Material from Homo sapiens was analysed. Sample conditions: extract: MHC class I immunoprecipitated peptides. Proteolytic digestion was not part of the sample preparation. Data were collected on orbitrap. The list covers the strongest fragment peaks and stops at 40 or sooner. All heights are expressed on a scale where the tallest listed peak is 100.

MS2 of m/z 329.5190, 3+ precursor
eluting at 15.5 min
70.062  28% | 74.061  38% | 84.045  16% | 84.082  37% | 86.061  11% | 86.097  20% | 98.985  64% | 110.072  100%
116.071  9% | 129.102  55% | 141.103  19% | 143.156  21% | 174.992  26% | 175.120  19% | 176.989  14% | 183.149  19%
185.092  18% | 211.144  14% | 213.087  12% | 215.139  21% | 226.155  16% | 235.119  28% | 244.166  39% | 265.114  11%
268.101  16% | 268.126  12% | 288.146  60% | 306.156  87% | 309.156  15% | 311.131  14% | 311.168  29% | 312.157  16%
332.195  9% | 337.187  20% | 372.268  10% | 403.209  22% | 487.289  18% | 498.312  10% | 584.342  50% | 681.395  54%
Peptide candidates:
1. HPAPPDKPK: 0.99
Calculated monoisotopic mass: 985.5345 Da
Precursor error: +0.7 ppm
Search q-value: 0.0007
Source protein: Leucine zipper putative tumor suppressor 1 (LZTS1, Q9Y250)
Residues: 150-158
Taxon: Homo sapiens
Order taken from the database: H1-P2, D6-K7
Identified fragments:
70.062  28% "none" | 74.061  38% "y1²⁺" | 84.045  16% "none" | 84.082  37% "imm. K-NH3" | 86.061  11% "none" | 86.097  20% "none" | 98.985  64% "none" | 110.072  100% "imm. H"
116.071  9% "none" | 129.102  55% "y1-H2O" | 141.103  19% "none" | 143.156  21% "none" | 174.992  26% "none" | 175.120  19% "none" | 176.989  14% "none" | 183.149  19% "none"
185.092  18% "PD-CO internal" | 211.144  14% "none" | 213.087  12% "PD internal" | 215.139  21% "none" | 226.155  16% "y2-H2O" | 235.119  28% "b2" | 244.166  39% "y2" | 265.114  11% "none"
268.101  16% "none" | 268.126  12% "none" | 288.146  60% "b3-H2O" | 306.156  87% "b3" | 309.156  15% "none" | 311.131  14% "none" | 311.168  29% "none" | 312.157  16% "none"
332.195  9% "y6-H2O²⁺" | 337.187  20% "none" | 372.268  10% "none" | 403.209  22% "b4" | 487.289  18% "y4" | 498.312  10% "none" | 584.342  50% "y5" | 681.395  54% "y6"